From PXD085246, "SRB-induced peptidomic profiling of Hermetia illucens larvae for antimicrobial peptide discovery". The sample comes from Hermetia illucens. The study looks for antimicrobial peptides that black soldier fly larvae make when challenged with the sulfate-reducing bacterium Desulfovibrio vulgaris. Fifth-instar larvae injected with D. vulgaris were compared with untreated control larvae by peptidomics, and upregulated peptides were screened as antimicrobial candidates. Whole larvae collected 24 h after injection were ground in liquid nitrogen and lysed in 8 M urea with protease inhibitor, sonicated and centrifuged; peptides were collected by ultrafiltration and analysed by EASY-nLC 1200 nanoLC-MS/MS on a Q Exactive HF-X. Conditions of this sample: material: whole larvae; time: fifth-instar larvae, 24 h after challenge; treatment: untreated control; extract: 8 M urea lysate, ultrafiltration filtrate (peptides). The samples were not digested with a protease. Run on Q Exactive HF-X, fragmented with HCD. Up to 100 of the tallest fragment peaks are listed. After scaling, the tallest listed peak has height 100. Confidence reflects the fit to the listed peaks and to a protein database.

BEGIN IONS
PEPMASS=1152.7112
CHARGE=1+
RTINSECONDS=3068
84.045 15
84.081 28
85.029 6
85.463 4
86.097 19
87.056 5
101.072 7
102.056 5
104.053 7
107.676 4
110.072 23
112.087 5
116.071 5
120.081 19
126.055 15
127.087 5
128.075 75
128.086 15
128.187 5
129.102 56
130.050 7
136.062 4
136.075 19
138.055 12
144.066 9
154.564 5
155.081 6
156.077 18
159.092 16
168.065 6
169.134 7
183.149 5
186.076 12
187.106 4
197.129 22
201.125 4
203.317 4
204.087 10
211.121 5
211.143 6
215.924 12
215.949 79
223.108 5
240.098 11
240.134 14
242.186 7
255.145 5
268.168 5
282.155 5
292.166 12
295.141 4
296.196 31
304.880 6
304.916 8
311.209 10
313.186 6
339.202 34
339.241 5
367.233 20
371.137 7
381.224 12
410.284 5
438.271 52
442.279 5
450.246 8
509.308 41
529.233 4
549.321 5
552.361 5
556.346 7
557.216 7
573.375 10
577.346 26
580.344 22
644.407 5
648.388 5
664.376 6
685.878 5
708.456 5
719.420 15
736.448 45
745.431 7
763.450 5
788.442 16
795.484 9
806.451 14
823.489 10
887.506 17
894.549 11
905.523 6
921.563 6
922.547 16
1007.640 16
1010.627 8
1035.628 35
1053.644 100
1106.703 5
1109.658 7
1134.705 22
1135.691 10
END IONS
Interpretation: AAPVVAARSVLV (99%)
Formula: C52H93N15O14
Monoisotopic mass: 1151.7026 Da
Explained intensity: 33%
Backbone bonds with an ion: 9 of 11
Species: Hermetia illucens
Marked peaks:
ion	m/z
imm(L/I)	86.097
imm(R-NH3)	112.087
b3+	240.134
internal-APV	268.168
internal-PVV	296.196
a4+	311.209
b4+	339.202
internal-APVV	367.233
b5+	438.271
b6+	509.308
y5+	573.375
b7+	580.344
y6+	644.407
b8-NH3+	719.420
b8+	736.448
b9-NH3+	806.451
a10+	894.549
b10-NH3+	905.523
b10+	922.547
a11+	1007.640
y10+	1010.627
b11+	1035.628
p-H2O+	1134.705
p-NH3+	1135.691